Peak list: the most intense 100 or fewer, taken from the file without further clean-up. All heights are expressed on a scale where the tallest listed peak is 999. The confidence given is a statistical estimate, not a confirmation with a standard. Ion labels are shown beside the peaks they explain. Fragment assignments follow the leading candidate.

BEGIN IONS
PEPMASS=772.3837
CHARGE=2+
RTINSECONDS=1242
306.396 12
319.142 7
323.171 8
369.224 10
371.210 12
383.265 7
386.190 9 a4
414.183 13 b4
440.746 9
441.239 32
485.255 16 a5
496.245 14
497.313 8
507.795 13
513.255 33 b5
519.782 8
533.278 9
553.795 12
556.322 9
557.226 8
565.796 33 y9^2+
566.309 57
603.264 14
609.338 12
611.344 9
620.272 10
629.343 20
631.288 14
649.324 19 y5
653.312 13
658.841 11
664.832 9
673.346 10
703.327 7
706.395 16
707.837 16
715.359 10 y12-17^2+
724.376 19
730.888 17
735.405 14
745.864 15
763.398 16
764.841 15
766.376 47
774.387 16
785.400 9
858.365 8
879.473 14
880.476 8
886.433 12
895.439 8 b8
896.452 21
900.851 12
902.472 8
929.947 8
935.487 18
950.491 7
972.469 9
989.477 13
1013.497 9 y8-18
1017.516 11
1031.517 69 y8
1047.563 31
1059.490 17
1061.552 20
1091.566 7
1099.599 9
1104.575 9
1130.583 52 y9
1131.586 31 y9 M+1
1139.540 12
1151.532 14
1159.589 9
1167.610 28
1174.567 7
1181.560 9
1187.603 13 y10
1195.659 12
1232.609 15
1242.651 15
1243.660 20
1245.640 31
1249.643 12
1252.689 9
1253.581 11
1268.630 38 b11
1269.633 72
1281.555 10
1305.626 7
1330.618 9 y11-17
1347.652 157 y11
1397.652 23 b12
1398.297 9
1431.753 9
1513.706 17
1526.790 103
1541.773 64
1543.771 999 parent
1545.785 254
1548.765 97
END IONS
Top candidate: PVC[Carbamidomethyl]GVPREPFEEK
Confidence: 99%
PTMs: carbamidomethylation on C3
Mass error: +1.8 ppm
Share of listed intensity explained: 48%
Backbone bonds with an ion: 7 of 12
Source protein: Complement C1s subcomponent (C1S, P09871)
Species: Homo sapiens
Residues whose order the peaks leave open: P1-V2, P6-E8, P9-E11

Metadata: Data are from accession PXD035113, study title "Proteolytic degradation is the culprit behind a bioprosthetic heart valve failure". The analysed material came from Homo sapiens. Protease used: trypsin. For these measurements the instrument was maXis.